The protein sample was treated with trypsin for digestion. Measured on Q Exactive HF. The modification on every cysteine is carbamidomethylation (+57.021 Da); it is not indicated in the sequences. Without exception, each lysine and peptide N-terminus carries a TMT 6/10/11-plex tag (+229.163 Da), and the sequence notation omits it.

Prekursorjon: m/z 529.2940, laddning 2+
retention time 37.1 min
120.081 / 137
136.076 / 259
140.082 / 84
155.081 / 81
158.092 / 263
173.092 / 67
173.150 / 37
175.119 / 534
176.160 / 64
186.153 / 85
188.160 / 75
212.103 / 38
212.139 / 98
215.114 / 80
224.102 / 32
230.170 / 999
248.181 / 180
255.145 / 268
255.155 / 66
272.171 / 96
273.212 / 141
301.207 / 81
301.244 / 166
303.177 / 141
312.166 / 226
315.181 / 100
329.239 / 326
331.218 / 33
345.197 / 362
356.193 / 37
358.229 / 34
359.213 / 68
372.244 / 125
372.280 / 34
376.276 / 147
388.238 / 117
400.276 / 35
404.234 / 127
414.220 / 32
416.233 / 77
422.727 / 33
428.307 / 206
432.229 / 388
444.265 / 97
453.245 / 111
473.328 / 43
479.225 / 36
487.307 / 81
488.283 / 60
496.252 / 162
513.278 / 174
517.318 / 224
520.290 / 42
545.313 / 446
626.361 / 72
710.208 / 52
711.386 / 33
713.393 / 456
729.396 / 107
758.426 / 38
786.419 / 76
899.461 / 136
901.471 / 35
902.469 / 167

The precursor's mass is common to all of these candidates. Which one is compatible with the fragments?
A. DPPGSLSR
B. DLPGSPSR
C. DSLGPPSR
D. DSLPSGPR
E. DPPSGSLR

Chosen: D (DSLPSGPR). Matches (b and y ions) = 3 for A, 3 for B, 7 for C, 10 for D and 3 for E.

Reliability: 99%
Labelled peaks: 175.119: y1; 272.171: y2; 513.278: y5; 626.361: y6; 713.393: y7; 345.197: b1; 432.229: b2; 545.313: b3; 729.396: b5; 786.419: b6; 158.092: y1-NH3; 255.145: y2-NH3; 312.166: y3-NH3; 496.252: y5-NH3; 414.220: b2-H2O; 711.386: b5-H2O; 404.234: a2; 517.318: a3; 758.426: a6; 520.290: parent-H2O++; 155.081: int GP; 230.170: cleaved tag